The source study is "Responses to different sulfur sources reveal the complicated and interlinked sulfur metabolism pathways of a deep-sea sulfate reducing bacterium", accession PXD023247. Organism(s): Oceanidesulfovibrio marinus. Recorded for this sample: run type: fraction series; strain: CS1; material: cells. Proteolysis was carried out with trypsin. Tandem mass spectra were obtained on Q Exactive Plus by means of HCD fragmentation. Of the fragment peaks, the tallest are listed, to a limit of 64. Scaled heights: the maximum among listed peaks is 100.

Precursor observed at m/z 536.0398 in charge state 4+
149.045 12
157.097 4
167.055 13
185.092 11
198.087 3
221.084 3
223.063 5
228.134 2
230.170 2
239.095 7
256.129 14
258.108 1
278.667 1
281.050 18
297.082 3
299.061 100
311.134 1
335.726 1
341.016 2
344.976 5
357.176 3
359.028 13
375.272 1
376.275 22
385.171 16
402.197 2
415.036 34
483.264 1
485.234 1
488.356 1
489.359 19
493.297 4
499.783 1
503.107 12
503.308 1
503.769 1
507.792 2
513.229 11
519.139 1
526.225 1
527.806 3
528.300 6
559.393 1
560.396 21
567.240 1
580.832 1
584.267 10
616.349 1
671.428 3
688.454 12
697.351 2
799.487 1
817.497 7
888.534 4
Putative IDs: {"[TMT6plex]-VQFVPDVTPYENM[Oxidation]K[TMT6plex]": "less likely", "[TMT6plex]-EK[TMT6plex]TSSC[Carbamidomethyl]LDADEAK[TMT6plex]": "less likely"}
More than one peptide fits the precursor and some of the fragments.
Measured neutral mass: 2140.130 Da
Ions assigned, taking the likeliest candidate: 230.170 is intact tag | 376.275 is y1+